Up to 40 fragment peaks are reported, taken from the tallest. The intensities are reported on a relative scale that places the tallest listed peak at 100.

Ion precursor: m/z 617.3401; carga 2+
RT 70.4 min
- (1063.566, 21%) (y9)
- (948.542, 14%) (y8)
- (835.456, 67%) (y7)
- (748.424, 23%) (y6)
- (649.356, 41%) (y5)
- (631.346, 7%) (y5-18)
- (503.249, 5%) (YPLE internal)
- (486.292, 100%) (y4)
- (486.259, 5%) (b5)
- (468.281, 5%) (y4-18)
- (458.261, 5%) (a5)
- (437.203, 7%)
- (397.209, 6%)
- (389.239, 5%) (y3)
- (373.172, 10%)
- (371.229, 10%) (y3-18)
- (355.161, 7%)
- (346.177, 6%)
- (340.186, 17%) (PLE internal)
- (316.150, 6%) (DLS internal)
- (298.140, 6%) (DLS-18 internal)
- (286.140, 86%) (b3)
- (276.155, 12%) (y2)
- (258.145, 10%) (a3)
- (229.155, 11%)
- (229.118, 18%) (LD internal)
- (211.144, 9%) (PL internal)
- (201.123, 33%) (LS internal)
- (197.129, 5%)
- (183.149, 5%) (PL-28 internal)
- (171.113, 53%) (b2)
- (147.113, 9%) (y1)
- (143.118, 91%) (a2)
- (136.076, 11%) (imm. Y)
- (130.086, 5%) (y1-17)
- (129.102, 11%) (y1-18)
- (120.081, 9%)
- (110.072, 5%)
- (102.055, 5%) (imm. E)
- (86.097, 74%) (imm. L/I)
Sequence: GLDLSVYPLEK
Estimated probability: 99%
Modified residues: none
Precursor mass error: +0.3 ppm
Bond coverage: 9 of 10
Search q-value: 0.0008
Protein: Vitellogenin-6 (vit-6, P18948)
Cleavage: one end was not made by the enzyme
Order taken from the database: G1-L2

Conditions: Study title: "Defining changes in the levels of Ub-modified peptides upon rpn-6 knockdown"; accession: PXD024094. The sample was obtained from Caenorhabditis elegans. The sample: material: whole worms; genotype: wild type; time: day 5 of adulthood; extract: diGly (K-ε-GG) peptide enrichment; treatment: vector RNAi (control). The protease used was trypsin. Run on Q Exactive HF, fragmented with HCD.